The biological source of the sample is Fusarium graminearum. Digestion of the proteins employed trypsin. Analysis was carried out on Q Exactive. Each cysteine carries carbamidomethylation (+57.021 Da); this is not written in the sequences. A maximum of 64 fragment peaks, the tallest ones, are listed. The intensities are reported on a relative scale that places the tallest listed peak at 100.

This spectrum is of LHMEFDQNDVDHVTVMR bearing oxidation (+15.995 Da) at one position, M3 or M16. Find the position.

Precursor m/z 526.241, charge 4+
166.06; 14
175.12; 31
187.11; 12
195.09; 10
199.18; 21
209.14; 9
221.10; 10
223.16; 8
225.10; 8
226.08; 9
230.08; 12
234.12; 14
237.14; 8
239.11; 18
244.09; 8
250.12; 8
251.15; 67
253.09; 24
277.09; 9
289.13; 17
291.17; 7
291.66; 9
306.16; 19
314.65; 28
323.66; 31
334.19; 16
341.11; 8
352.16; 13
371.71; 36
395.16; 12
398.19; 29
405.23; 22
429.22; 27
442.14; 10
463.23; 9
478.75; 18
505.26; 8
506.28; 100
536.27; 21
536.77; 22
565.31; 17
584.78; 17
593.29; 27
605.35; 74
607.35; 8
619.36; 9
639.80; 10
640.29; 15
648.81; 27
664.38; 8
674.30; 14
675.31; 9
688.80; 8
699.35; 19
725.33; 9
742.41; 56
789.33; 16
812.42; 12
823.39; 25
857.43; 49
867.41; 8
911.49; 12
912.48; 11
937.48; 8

When tested against y4 at 506.28, y5 at 605.35 and y6 at 742.41, the placement at M3 holds and the placement at M16 does not. The modification is on M3: LHM[Oxidation]EFDQNDVDHVTVMR.

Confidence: 99%
Assignments: 175.12 y1, 209.14 internal HV-CO, 223.16 a2, 225.10 internal DH-CO, 230.08 internal ND, 237.14 internal HV, 244.09 internal DQ, 251.15 b2, 253.09 internal DH, 277.09 internal M[Oxidation]E, 289.13 y2-NH3, 306.16 y2, 334.19 b3-CH4SO, 352.16 internal VDH, 371.71 y6^2, 395.16 b6^2, 398.19 b3, 405.23 y3, 429.22 y7^2, 463.23 b4-CH4SO, 478.75 y8^2, 506.28 y4, 536.27 y9^2, 536.77 y9^2 isotope, 584.78 y10-NH3^2, 593.29 y10^2, 605.35 y5, 648.81 y11-NH3^2, 674.30 b5, 725.33 b6-CH4SO, 742.41 y6, 789.33 b6, 857.43 y7
Probably co-isolated: THLNVVVIGHVDSGK/3 at m/z 525.63, with 239.11 b2, 291.17 y3, 505.26 y5, 565.31 b5, 664.38 b6, 699.35 y7, 812.42 y8, 911.49 y9